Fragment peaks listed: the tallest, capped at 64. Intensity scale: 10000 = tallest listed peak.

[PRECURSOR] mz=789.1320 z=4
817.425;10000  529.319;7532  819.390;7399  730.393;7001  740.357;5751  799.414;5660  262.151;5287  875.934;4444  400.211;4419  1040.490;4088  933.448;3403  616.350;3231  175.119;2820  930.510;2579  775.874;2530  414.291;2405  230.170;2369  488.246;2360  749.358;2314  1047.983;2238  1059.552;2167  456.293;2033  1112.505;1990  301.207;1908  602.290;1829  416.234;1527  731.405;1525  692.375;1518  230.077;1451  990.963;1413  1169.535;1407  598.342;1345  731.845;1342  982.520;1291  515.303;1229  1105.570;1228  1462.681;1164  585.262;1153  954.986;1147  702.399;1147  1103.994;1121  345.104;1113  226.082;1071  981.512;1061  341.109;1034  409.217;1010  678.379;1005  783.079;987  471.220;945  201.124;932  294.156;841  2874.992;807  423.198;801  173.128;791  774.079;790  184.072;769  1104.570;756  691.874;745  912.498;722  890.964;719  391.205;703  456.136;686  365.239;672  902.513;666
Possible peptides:
* [TMT6plex]-ALDSNSLENDDLSAPGREPGHFNPESR - 0.99
Modified residues: a TMT 6/10/11-plex tag on the N-terminus
Formula: C129[13C]4H206N39[15N]O49
Theoretical neutral mass: 3152.4962 Da
Precursor mass error: +0.9 ppm
Explained intensity: 77%
Source protein: Leucine-rich repeat flightless-interacting protein 1 (LRRFIP1, Q32MZ4)
Location: 763-789
Organism: Homo sapiens
Neutral mass: 3152.499 Da
Order not fixed by the main ion series: P15-R17, P19-H21, P24-E25
Peak labels: 817.425 b6, 529.319 b3, 819.390 y15(2+), 730.393 b5, 740.357 y13(2+), 799.414 b6-18, 262.151 y2, 875.934 y16(2+), 1040.490 y9, 933.448 y17(2+), 616.350 b4, 175.119 y1, 930.510 b7, 775.874 y14(2+), 414.291 b2, 230.170 tag ion, 488.246 y4, 749.358 y6, 1047.983 y19(2+), 1059.552 b8, 1112.505 y20(2+), 301.207 b1, 602.290 y5, 230.077 ND internal, 990.963 y18(2+), 1169.535 y10, 598.342 b4-18, 731.845 y13-17(2+), 1462.681 y13-17, 702.399 a5, 1103.994 y20-17(2+), 345.104 NDD internal, 471.220 y4-17, 201.124 SL internal, 173.128 SL-28 internal, 912.498 b7-18, 902.513 a7

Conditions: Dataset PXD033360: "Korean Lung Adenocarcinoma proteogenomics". Species of origin: Homo sapiens. The sample: material: lung tissue; clinical group: never-smoker lung adenocarcinoma without EGFR or ALK alteration; extract: tryptic peptides, high-pH reversed-phase fraction, global proteome; fraction: 10. The peptides result from digestion with trypsin. The instrument in this experiment was Q Exactive; ions were fragmented by HCD.